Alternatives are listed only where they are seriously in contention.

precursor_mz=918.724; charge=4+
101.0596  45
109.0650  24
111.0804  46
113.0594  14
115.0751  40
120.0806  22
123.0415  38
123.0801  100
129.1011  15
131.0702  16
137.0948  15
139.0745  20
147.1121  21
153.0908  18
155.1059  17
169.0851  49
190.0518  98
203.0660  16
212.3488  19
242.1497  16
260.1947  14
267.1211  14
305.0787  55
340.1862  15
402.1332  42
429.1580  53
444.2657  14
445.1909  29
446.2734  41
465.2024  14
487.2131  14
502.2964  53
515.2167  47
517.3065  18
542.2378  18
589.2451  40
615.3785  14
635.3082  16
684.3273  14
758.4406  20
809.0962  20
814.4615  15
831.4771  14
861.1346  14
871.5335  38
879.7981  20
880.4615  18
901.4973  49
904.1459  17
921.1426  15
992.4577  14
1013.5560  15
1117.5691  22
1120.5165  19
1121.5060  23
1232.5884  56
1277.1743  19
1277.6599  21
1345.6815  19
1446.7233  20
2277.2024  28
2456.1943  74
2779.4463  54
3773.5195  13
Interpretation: M(+15.99)LVDFEQLQPGDSVIQNASNSGVGQAVIQIASALR, low
Measured neutral mass: 3670.867 Da
Peak annotations: y4 = 446.2734, y5 = 517.3065, y7 = 758.4406, y8 = 871.5335, b8 = 992.4577, b9 = 1120.5165, Imm-F = 120.0806

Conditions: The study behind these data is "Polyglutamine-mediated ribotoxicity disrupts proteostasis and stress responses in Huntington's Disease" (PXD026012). Species in the dataset: Homo sapiens and Mus musculus. Conditions of this sample: method: HCD, Orbitrap MS/MS peak list (MaxQuant). Peptides were produced with trypsin as the protease. Where isotope peaks gave a fragment's charge, it was converted to its singly charged m/z.